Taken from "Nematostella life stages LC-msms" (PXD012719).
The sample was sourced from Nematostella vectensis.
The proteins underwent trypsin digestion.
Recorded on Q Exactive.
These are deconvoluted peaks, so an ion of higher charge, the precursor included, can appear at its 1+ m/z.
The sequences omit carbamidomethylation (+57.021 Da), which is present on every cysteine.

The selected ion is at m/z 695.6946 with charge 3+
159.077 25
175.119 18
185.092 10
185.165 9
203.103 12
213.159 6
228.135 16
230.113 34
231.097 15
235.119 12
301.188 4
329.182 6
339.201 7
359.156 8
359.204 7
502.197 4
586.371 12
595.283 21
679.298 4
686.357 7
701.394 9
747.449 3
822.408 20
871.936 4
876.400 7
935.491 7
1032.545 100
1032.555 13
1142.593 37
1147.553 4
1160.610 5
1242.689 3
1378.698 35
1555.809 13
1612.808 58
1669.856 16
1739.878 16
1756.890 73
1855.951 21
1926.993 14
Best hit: SAAVSNGQQADNKLDGIQIR
ID confidence: highly likely
Next best: none
Modified residues: none; Elemental formula: C85H145N29O32; Calculated mass: 2084.0610 Da; Error: +0.4 ppm; Share of listed intensity explained: 38%; Cleavages seen: 9 of 19; Protein's organism: Nematostella vectensis; Order taken from the database: S1-A2, G7-Q9, A10-L14, G16-I19
Fragment annotation:
175.119  y1
586.371  y5
701.394  y6
1242.689  y11
1555.809  y14
1669.856  y15
1756.890  y16
1855.951  y17
1926.993  y18
159.077  b2
230.113  b3
329.182  b4
1739.878  y16-NH3
301.188  a4